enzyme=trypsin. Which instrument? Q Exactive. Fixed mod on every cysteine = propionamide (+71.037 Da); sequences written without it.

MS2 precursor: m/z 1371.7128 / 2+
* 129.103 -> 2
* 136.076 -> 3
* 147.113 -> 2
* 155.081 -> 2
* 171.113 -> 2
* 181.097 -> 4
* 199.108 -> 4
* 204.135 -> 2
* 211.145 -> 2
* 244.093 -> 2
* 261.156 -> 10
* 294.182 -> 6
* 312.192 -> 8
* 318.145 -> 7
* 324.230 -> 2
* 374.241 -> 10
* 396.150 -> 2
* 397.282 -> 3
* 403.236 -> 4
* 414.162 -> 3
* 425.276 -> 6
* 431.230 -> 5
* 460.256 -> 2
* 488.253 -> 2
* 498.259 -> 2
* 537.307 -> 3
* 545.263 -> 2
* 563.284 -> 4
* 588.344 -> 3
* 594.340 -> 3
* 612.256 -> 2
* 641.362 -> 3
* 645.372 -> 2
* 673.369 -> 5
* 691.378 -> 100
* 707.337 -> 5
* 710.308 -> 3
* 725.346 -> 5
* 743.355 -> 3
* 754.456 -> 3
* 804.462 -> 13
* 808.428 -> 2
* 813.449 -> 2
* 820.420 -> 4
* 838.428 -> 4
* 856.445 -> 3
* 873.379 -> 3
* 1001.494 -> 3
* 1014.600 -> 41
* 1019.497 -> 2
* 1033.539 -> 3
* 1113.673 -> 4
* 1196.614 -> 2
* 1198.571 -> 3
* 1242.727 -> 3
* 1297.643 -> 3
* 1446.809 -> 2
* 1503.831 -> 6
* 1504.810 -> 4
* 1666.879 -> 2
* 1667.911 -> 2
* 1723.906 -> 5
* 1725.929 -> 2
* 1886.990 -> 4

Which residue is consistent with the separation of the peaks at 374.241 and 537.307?
For a gap of 163.066, the match is tyrosine (Y), with residue mass 163.063.

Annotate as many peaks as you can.
147.113 is y1, 204.135 is y2, 261.156 is y3, 374.241 is y4, 537.307 is y5, 691.378 is y7, 804.462 is y8, 1014.600 is y10, 1113.673 is y11, 1242.727 is y12, 1446.809 is y14, 1503.831 is y15, 1666.879 is y16, 1723.906 is y17, 1886.990 is y18, 244.093 is b3, 743.355 is b8, 856.445 is b9, 1019.497 is b10, 129.103 is y1-H2O, 414.162 is b5-H2O, 612.256 is b7-H2O, 725.346 is b8-H2O, 838.428 is b9-H2O, 1001.494 is b10-H2O, 155.081 is internal PG, 171.113 is internal LG, 181.097 is internal TP-H2O, 199.108 is internal TP, 211.145 is internal PL, 294.182 is internal PTL-H2O, 312.192 is internal PTL, 318.145 is internal PGY, 324.230 is internal PLL, 425.276 is internal PTLL, 431.230 is internal LPGY, 488.253 is internal PGYLG, 588.344 is internal PTLLY, 641.362 is internal PLLPGY, 136.076 is Imm-Y

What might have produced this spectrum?
ADGSTPTLLYGYGGFEVPLLPGYLGGK
Confidence: 99%

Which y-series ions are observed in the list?
y1, y2, y3, y4, y5, y7, y8, y10, y11, y12, y14, y15, y16, y17 and y18.

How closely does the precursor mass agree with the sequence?
Referenced to the computed m/z of 1371.7049, the error is +5.8 ppm.

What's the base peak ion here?
The signal at m/z 691.378 corresponds to y7, namely the last 7 residues (PGYLGGK), charge 1+.

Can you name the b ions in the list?
b3, b8, b9 and b10.